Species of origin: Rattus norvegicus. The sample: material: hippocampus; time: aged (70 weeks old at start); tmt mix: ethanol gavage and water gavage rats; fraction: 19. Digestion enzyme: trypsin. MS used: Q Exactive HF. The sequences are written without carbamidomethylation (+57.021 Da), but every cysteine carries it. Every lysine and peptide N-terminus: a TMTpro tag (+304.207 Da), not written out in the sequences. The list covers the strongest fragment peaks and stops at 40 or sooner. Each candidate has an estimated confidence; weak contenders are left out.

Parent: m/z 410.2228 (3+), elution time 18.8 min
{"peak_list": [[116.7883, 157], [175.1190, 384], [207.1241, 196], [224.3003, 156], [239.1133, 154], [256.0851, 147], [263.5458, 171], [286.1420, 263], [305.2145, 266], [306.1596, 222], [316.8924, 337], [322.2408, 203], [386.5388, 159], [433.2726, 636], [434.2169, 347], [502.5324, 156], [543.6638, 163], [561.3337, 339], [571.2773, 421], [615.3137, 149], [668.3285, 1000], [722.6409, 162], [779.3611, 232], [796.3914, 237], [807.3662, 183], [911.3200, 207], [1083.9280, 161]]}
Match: QQPHQMR
Reliability: 0.99
Also possible: -
Modifications: only the fixed ones; Chemical formula: C45[13C]7H86N16[15N]2O14S; Error: -0.1 ppm; Bond coverage: 6 of 6; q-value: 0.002; Taxon: Rattus norvegicus; Observed mass: 1227.647 Da; Residues whose order the peaks leave open: none
Annotated peaks: y1 at 175.1190; y2 at 306.1596; y3 at 434.2169; y4 at 571.2773; y4^2+ at 286.1420; y5 at 668.3285; y6 at 796.3914; b1 at 433.2726; b2 at 561.3337; y6-NH3 at 779.3611; whole tag at 305.2145